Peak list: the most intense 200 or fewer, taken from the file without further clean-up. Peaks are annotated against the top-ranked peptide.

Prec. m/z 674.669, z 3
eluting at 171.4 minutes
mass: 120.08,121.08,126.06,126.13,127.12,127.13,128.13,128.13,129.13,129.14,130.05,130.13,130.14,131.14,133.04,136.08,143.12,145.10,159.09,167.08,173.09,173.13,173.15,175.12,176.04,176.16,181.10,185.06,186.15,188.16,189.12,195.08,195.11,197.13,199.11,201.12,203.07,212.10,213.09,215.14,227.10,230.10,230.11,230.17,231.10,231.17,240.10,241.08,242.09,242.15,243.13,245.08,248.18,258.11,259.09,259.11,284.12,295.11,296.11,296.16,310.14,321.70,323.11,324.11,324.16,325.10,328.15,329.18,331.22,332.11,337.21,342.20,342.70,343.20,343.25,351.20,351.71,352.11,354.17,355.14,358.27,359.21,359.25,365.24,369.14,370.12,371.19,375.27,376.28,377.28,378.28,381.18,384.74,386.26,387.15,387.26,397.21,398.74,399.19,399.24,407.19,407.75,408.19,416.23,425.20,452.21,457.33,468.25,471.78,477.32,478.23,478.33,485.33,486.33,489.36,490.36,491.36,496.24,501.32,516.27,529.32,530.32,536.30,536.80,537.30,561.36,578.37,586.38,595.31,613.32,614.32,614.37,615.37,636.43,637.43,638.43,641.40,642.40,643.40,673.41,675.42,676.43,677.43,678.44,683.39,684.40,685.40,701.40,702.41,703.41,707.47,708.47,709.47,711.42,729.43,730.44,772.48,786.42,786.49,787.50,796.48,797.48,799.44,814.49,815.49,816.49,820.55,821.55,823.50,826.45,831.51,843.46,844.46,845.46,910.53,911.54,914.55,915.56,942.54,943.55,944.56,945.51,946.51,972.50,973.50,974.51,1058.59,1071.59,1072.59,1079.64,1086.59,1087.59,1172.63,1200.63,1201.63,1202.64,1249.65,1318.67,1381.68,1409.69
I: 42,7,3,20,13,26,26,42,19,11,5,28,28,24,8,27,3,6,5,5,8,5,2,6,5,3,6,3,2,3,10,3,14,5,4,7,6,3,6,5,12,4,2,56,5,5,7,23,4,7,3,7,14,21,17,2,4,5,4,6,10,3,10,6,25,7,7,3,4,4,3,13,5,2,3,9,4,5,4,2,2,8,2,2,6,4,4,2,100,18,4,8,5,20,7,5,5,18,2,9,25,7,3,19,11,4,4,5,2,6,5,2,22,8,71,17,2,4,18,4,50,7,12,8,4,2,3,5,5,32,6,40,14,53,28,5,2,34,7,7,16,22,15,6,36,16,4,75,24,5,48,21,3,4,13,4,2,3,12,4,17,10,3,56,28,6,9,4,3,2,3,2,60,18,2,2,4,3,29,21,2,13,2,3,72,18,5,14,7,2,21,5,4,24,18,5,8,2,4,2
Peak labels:
| m/z | ion |
|---|---|
| 126.13 | tag reporter |
| 127.12 | tag reporter |
| 127.13 | tag reporter |
| 128.13 | tag reporter |
| 128.13 | tag reporter |
| 129.13 | tag reporter |
| 129.14 | tag reporter |
| 130.13 | tag reporter |
| 130.14 | tag reporter |
| 131.14 | tag reporter |
| 133.04 | C(cam) immonium |
| 136.08 | Y immonium |
| 189.12 | y2 |
| 230.17 | cleaved tag |
| 231.17 | cleaved tag M+1 |
| 310.14 | internal PET-H2O |
| 324.16 | internal PPE |
| 328.15 | internal PET |
| 331.22 | a1 |
| 332.11 | internal SDE |
| 355.14 | internal C[Carbamidomethyl]PP |
| 359.21 | b1 |
| 399.19 | internal PETA |
| 416.23 | b2 |
| 425.20 | internal PPET |
| 496.24 | internal PPETA |
| 501.32 | a3 |
| 516.27 | y5 |
| 529.32 | b3 |
| 530.32 | b3 M+1 |
| 595.31 | y6-H2O |
| 613.32 | y6 |
| 614.32 | y6 M+1 |
| 642.40 | b4 |
| 643.40 | b4 M+1 |
| 711.42 | b5-H2O |
| 729.43 | b5 |
| 730.44 | b5 M+1 |
| 826.45 | b6-H2O |
| 844.46 | b6 |
| 845.46 | b6 M+1 |
| 945.51 | a7 |
| 946.51 | a7 M+1 |
| 973.50 | b7 |
| 974.51 | b7 M+1 |
| 1058.59 | a8 |
| 1086.59 | b8 |
| 1087.59 | b8 M+1 |
| 1249.65 | b9 |
| 1381.68 | a10 |
| 1409.69 | b10 |
Proposed sequence: [TMT6plex]-EGILSDEIYC[Carbamidomethyl]PPETAV
Certainty: 99%
Competing matches: none
Chemical formula: C86[13C]4H141N18[15N]O31S; Monoisotopic mass: 2020.9866 Da; Share of listed intensity explained: 35%; Protein match: Ezrin (EZR, P15311); Observed mass: 2020.985 Da; Residues whose order the peaks leave open: P12-T14, A15-V16

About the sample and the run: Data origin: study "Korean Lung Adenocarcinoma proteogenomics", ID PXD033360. This sample is of Homo sapiens origin. Recorded for this sample: material: lung tissue; clinical group: never-smoker lung adenocarcinoma without EGFR or ALK alteration; extract: tryptic peptides, high-pH reversed-phase fraction, global proteome; fraction: 14. The proteins underwent trypsin digestion. The peptide ions were fragmented by HCD; the mass spectrometer was Q Exactive.